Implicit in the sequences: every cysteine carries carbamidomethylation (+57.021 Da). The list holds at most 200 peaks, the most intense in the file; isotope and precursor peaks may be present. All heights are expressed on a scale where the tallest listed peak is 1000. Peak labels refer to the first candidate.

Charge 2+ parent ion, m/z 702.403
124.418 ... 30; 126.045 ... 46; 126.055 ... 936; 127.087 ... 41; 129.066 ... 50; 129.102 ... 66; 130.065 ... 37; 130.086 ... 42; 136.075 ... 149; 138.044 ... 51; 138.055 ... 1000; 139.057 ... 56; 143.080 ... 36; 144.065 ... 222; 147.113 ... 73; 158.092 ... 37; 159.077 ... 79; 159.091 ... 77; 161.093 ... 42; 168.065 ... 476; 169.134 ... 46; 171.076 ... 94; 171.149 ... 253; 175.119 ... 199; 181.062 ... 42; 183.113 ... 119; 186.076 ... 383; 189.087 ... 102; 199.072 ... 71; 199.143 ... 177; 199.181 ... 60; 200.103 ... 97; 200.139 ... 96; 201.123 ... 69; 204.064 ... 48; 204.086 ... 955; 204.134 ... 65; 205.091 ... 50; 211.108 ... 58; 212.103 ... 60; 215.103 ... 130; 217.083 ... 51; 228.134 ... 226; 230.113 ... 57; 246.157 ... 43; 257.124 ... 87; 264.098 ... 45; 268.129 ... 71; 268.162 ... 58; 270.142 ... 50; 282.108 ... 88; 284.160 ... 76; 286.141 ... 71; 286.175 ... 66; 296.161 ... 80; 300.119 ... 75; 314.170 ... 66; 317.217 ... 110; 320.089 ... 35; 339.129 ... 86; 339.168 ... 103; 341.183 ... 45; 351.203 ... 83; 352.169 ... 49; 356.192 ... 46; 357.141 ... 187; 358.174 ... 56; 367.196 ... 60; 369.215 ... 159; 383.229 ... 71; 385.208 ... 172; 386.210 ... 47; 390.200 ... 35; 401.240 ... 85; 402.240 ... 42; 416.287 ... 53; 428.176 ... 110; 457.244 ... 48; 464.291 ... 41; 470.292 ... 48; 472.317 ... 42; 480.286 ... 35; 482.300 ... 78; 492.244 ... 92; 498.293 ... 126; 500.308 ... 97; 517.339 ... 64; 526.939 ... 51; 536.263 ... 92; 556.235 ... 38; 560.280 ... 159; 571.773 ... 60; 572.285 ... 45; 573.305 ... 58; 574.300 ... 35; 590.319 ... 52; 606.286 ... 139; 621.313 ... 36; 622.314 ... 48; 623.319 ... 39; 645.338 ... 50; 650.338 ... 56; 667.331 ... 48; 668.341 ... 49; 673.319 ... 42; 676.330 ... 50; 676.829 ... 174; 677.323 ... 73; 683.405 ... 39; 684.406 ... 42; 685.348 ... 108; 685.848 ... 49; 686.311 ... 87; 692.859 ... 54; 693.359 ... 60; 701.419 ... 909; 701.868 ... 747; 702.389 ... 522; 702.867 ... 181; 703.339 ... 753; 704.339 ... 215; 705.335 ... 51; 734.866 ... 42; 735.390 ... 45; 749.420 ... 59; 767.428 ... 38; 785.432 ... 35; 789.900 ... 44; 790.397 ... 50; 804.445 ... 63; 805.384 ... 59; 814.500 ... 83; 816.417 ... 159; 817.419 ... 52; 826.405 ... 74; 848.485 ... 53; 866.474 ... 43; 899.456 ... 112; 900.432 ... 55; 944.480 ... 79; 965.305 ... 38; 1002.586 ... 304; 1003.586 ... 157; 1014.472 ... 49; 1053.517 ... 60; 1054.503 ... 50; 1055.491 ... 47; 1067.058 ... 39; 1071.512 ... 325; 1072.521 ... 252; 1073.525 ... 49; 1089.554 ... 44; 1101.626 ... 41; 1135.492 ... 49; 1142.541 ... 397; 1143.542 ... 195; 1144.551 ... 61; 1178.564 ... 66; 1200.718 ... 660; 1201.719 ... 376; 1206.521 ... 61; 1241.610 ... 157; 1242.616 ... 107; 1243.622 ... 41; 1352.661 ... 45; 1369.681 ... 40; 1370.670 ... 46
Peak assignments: y1 at 147.11; y2 at 204.13; y3 at 317.22; y4 at 416.29; y5 at 517.34; y8 at 814.50; y10 at 1002.59; b2 at 199.14; b3 at 286.18; b5 at 500.31; y1-H2O at 129.10; b3-H2O at 268.16; b4-H2O at 369.22; b5-H2O at 482.30; a2 at 171.15; ox HexNAc fragment at 138.06; ox HexNAc fragment at 144.07; ox HexNAc-2H2O at 168.07; ox HexNAc-H2O at 186.08; ox HexNAc at 204.09; Y0 at 1200.72; internal PST-H2O at 268.13; internal PST at 286.14; internal PSTV at 385.21; internal VSTL at 401.24; internal PSTVL at 498.29; ox HexNAc fragment iso1 at 139.06; ox HexNAc iso1 at 205.09; internal PSTV iso1 at 386.21; internal VSTL iso1 at 402.24; y10 iso1 at 1003.59; Y0 iso1 at 1201.72
Suggested sequence: VVSTLPSTVLGK with O-linked sugar of composition HexNAc1 (+203.079 Da); the site is not settled, fairly confident, 90%
Observed mass: 1402.791 Da

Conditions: Species of origin: Homo sapiens. Cleavage enzyme: trypsin. How were the spectra acquired? On Orbitrap Fusion Lumos, using HCD.